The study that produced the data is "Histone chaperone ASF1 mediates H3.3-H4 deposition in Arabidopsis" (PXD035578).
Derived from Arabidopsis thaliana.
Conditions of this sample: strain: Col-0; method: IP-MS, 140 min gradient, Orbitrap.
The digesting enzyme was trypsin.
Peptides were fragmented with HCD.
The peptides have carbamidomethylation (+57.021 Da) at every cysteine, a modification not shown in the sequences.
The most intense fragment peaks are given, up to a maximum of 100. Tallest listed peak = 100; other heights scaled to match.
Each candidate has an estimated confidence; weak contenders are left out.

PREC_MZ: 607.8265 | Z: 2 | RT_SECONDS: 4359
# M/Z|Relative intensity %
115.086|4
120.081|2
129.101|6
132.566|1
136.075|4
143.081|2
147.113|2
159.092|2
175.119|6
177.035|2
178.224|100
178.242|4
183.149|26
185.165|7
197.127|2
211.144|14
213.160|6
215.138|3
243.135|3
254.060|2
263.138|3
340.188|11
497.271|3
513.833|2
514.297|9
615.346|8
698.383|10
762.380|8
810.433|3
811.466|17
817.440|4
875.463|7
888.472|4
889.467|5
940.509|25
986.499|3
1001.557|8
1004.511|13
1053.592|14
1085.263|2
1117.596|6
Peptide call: PLELM[+15.9949]TPLER, confident, 99%
PTMs: oxidation on M5
Elemental formula: C53H91N13O17S
Calculated mass: 1213.6377 Da
Error: +0.6 ppm
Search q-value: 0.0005
Precursor neutral mass: 1213.638 Da
Annotated peaks: y1 175.119 | a2 183.149 | b2 211.144 | b3 340.188 | y4-NH3 497.271 | y4 514.297 | y5 615.346 | y6-CH4SO 698.383 | y6 762.380 | y7-CH4SO 811.466 | y7 875.463 | y8-CH4SO 940.509 | y8-H2O 986.499 | y8 1004.511 | y9-CH4SO 1053.592 | y9 1117.596